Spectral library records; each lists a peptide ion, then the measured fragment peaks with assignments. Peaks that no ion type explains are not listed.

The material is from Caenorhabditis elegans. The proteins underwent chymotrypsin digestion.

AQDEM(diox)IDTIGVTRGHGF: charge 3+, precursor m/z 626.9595
(166.087,2.3%) (y1)
(172.108,2.0%) (a2)
(183.077,16.1%) (b2-NH3)
(195.088,1.9%) (int(GH))
(200.103,16.1%) (b2)
(217.082,7.5%) (int(DT))
(223.108,2.6%) (y2)
(229.119,2.7%) (int(ID))
(244.093,3.2%) (int(QD))
(245.077,14.4%) (int(DE))
(249.127,8.4%) (int(M(diox)I-CO))
(275.070,3.0%) (int(EM(diox)-H2O))
(277.122,4.0%) (int(M(diox)I))
(293.081,6.5%) (int(EM(diox)))
(298.104,3.1%) (b3-NH3)
(312.156,3.7%) (int(IDT-H2O))
(315.130,4.5%) (b3)
(330.167,2.7%) (int(IDT))
(360.166,2.9%) (y3)
(390.098,3.4%) (int(DEM(diox)-H2O))
(392.149,6.0%) (int(M(diox)ID))
(408.108,35.9%) (int(DEM(diox)))
(417.189,2.7%) (y4)
(493.197,4.2%) (int(M(diox)IDT))
(521.192,4.4%) (int(DEM(diox)I))
(573.291,3.8%) (y5)
(674.339,20.2%) (y6)
(773.407,10.7%) (y7)
(773.871,2.7%) (y14-H2O++)
(812.417,3.2%) (y8-H2O)
(830.428,100.0%) (y8)
(943.512,28.4%) (y9)
(1026.546,2.1%) (y10-H2O)
(1044.558,24.1%) (y10)
(1141.576,5.7%) (y11-H2O)
(1159.585,37.1%) (y11)
(1254.658,2.1%) (y12-H2O)
(1272.671,11.4%) (y12)
(1417.691,2.2%) (y13-H2O)
(1435.701,6.4%) (y13)
(1564.744,3.0%) (y14)
(1679.773,8.9%) (y15)
(1790.808,3.3%) (y16-NH3)
Estimated probability: 90%

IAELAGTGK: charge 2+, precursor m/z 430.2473
(102.055,5.6%) (E immonium)
(129.102,100.0%) (y1-H2O)
(147.113,7.1%) (y1)
(157.134,52.3%) (a2)
(159.077,4.7%) (int(GT))
(173.092,11.8%) (y4-NH3++)
(185.129,40.9%) (b2)
(201.087,16.2%) (int(AE))
(204.135,25.1%) (y2)
(212.103,4.0%) (int(AGT-H2O))
(230.114,4.5%) (int(AGT))
(242.150,9.6%) (int(LAG))
(287.136,5.5%) (int(AGTG))
(296.161,6.4%) (b3-H2O)
(305.182,27.6%) (y3)
(314.172,19.7%) (b3)
(344.193,13.2%) (y4-H2O)
(362.204,44.6%) (y4)
(371.194,3.4%) (int(ELAG))
(415.231,9.0%) (y5-H2O)
(433.241,48.9%) (y5)
(528.313,3.2%) (y6-H2O)
(546.326,31.2%) (y6)
(657.357,13.6%) (y7-H2O)
(675.368,26.1%) (y7)
(728.391,6.8%) (y8-H2O)
(746.405,35.7%) (y8)
Estimated probability: 99%

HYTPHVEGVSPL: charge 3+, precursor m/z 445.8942
(129.102,5.4%) (int(GV-CO))
(132.102,1.9%) (y1)
(157.097,2.9%) (int(GV))
(185.092,2.0%) (int(SP))
(187.071,1.4%) (int(EG))
(187.108,2.1%) (int(VS))
(207.124,2.1%) (int(PH-CO))
(229.155,44.6%) (y2)
(235.119,5.8%) (int(PH))
(244.129,3.3%) (int(GVS))
(273.135,12.3%) (a2)
(286.140,5.5%) (int(VEG))
(301.130,18.7%) (b2)
(318.156,1.7%) (int(TPH-H2O))
(334.188,2.5%) (int(PHV))
(336.167,3.2%) (int(TPH))
(402.177,10.7%) (b3)
(435.235,2.0%) (int(TPHV))
(481.219,1.9%) (b4-H2O)
(499.230,8.1%) (b4)
(520.252,3.2%) (int(PHVEG))
(608.294,27.9%) (a5)
(618.279,4.1%) (b5-H2O)
(636.289,100.0%) (b5)
(717.346,1.5%) (b6-H2O)
(735.357,19.3%) (b6)
(836.405,3.8%) (a7)
(864.400,25.5%) (b7)
(903.411,4.3%) (b8-H2O)
(921.422,61.2%) (b8)
(992.496,10.7%) (a9)
(1020.489,4.6%) (b9)
(1089.512,8.4%) (b10-H2O)
(1107.522,3.8%) (b10)
Estimated probability: 99%